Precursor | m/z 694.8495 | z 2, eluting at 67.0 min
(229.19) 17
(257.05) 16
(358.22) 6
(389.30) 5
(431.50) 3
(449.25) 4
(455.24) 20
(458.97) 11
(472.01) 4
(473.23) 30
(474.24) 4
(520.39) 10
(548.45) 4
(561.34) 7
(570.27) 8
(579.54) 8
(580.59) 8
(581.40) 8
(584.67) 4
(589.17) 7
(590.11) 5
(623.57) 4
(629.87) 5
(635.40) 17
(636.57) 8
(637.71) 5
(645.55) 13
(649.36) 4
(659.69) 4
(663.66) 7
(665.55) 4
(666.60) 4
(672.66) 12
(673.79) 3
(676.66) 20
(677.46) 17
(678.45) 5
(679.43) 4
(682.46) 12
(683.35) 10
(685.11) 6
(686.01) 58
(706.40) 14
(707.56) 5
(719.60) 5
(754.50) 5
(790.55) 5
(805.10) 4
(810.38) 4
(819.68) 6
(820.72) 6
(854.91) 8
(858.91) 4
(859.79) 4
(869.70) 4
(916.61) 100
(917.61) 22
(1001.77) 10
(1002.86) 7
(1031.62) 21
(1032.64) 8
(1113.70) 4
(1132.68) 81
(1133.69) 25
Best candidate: (+26.02)-VMTDPIADMLTR
Chance of being right: 70%
Other contenders: anything else [30%]
Fragment annotation: a2 229.19, b2 257.05, b3 358.22, y3 389.30, b4-H2O 455.24, y8^2 458.97, b4 473.23, b4 isotope 474.24, y4 520.39, b5 570.27, y5 635.40, y5 isotope 636.57, prec-H2O^2 686.01, y6 706.40, y6 isotope 707.56, b7 754.50, y8 916.61, y8 isotope 917.61, y9 1031.62, y9 isotope 1032.64, b10 1113.70, y10 1132.68, y10 isotope 1133.69

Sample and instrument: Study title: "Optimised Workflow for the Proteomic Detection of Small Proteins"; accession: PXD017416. Sample organism: Bacillus subtilis subsp. subtilis str. 168. Experimental condition: strain: 168 trp+; material: cells (intracellular proteins); extract: Lys-C digest; method: LTQ Orbitrap Elite, CID. Fragmentation method: CID. Fragments were measured at unit resolution, so match them within 0.5 m/z.